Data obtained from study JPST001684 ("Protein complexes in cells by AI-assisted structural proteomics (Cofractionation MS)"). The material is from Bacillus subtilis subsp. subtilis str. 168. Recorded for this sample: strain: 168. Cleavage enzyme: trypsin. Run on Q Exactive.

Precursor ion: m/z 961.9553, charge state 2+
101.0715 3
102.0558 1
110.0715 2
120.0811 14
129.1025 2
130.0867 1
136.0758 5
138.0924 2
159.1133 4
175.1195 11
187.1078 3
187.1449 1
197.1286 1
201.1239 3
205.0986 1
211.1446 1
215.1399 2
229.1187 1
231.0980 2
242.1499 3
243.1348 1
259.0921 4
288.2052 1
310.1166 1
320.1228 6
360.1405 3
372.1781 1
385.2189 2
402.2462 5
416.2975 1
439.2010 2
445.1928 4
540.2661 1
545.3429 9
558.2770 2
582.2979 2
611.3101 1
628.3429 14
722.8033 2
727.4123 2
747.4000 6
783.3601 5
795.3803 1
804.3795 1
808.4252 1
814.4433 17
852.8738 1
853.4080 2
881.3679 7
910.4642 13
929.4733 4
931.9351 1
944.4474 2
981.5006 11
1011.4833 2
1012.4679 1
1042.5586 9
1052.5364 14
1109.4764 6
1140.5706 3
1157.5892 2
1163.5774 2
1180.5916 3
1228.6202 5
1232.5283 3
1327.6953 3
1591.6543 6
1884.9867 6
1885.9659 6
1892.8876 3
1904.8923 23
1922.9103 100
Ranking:
1. SVEELVADLDSVPENIR and a calcium ion in place of two protons (+37.947 Da), position not fixed by the fragments [highly likely]
From protein: Superoxide dismutase [Mn] (sodA, P54375) | Organism: Bacillus subtilis | Neutral mass: 1921.896 Da
Interpreted peaks: 102.0558: Imm-E, 159.1133: a2, 175.1195: y1, 187.1078: b2, 288.2052: y2, 385.2189: y3-17, 402.2462: y3, 611.3101: y5-17, 628.3429: y5, 727.4123: y6, 795.3803: y14-18^2, 804.3795: y14^2, 814.4433: y7, 881.3679: b8, 929.4733: y8, 1042.5586: y9, 1109.4764: b10, 1140.5706: y10-17, 1157.5892: y10, 1228.6202: y11, 1327.6953: y12, 1922.9103: p